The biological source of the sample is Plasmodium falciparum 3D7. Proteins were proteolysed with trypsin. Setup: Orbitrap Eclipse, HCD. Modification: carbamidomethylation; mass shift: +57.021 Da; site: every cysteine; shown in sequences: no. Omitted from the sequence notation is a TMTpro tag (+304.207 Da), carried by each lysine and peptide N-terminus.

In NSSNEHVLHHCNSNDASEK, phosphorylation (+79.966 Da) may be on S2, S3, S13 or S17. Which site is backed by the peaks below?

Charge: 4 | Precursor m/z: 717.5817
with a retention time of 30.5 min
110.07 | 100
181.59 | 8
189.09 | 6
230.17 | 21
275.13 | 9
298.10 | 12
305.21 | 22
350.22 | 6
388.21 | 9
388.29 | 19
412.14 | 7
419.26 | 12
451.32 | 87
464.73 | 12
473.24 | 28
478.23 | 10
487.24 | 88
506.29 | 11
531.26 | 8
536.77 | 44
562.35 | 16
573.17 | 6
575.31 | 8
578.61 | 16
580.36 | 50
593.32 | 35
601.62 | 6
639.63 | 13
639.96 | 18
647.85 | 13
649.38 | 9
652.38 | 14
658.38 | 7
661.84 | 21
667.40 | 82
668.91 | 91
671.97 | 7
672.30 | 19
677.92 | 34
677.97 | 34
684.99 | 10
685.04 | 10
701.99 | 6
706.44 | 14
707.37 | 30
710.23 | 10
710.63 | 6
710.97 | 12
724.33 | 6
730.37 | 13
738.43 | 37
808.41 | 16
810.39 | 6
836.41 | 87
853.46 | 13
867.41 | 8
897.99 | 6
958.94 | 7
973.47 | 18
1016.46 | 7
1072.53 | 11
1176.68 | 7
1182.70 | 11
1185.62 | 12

The signal assigned to y3 at 667.40, y4 at 738.43 and y5 at 853.46 is compatible with S13 and not with S17. S13 fits b6++ at 487.24, b7++ at 536.77 and b5 at 836.41; the alternative, S3, fails to. Take b6++ at 487.24, b7++ at 536.77 and b5 at 836.41: this evidence fits S13 and not S2. With the modification at S13, the peptide reads NSSNEHVLHHCNS(ph)NDASEK.

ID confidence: 99%
Peak assignments: {"110.07": "immonium H", "487.24": "b6++", "451.32": "y1", "836.41": "b5", "667.40": "y3", "580.36": "y2", "536.77": "b7++", "738.43": "y4", "677.97": "y14+++", "707.37": "b4", "305.21": "intact tag", "661.84": "b9++", "973.47": "b6", "578.61": "b12+++", "562.35": "y2-H2O", "808.41": "a5", "730.37": "b10++", "853.46": "y5", "298.10": "internal-HC", "1185.62": "b8", "419.26": "b1", "710.97": "b15+++ M+1", "1072.53": "b7", "506.29": "b2", "478.23": "b6-H2O++", "388.21": "internal-LHH", "275.13": "internal-HH", "649.38": "y3-H2O", "575.31": "b3-H2O", "867.41": "b12++", "412.14": "internal-HCN", "958.94": "b14-H3PO4++", "1016.46": "y14++", "810.39": "b11++", "350.22": "internal-HVL", "710.63": "b15+++", "724.33": "y10-H3PO4++"}